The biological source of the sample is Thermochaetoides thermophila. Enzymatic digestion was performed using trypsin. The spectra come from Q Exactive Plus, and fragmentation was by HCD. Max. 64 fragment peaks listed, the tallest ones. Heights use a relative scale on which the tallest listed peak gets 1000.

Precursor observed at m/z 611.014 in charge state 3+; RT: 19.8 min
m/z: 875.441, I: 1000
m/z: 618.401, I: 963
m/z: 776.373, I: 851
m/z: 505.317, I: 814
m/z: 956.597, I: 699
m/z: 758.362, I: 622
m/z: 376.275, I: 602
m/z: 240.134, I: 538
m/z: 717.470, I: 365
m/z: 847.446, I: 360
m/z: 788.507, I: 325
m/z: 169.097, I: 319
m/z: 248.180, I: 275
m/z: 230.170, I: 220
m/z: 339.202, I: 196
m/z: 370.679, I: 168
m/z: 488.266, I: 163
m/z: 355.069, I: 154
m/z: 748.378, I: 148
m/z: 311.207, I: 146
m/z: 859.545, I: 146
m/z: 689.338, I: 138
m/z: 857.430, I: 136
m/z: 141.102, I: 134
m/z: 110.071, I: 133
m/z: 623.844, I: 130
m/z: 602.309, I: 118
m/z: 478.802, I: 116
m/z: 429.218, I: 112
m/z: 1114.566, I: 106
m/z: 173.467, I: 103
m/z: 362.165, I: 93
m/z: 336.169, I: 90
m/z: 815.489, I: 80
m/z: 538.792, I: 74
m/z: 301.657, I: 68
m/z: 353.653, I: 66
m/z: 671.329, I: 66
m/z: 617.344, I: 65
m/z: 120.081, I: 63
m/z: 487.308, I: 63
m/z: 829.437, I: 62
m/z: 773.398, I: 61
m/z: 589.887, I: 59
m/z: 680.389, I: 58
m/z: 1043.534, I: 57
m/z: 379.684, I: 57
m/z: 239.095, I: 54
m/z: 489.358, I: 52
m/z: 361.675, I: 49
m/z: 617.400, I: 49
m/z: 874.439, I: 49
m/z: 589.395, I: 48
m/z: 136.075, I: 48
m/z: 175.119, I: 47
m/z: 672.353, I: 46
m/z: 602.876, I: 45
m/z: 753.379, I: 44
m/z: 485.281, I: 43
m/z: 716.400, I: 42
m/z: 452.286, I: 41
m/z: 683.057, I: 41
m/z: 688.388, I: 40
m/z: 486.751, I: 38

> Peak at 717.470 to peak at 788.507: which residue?
Measured gap 71.037 versus residue mass 71.037: a match to alanine (A).

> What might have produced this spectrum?
[TMT6plex]-GSNNSSVPAAVLEK[TMT6plex] [almost certain]

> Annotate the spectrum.
376.275 -> y_1, 505.317 -> y_2, 618.401 -> y_3, 717.470 -> y_4, 788.507 -> y_5, 859.545 -> y_6, 956.597 -> y_7, 478.802 -> y_7(2+), 488.266 -> b_3, 602.309 -> b_4, 689.338 -> b_5, 776.373 -> b_6, 875.441 -> b_7, 1043.534 -> b_9, 1114.566 -> b_10, 487.308 -> y_2-18, 671.329 -> b_5-18, 758.362 -> b_6-18, 857.430 -> b_7-18, 748.378 -> a_6, 847.446 -> a_7, 141.102 -> int(PA-28), 169.097 -> int(PA), 240.134 -> int(PAA), 339.202 -> int(VPAA), 452.286 -> int(PAAVL), 230.170 -> tag ion

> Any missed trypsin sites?
No missed sites.

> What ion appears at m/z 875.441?
Ion: b_7. m/z: 875.441. Corresponds to the first 7 residues (GSNNSSV), charge 1+.

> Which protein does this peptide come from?
Calcofluor white hypersensitive protein (CTHT_0020100, G0S388, Chaetomium thermophilum), residues 240 to 253.

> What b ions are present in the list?
b3, b4, b5, b6, b7, b9 and b10.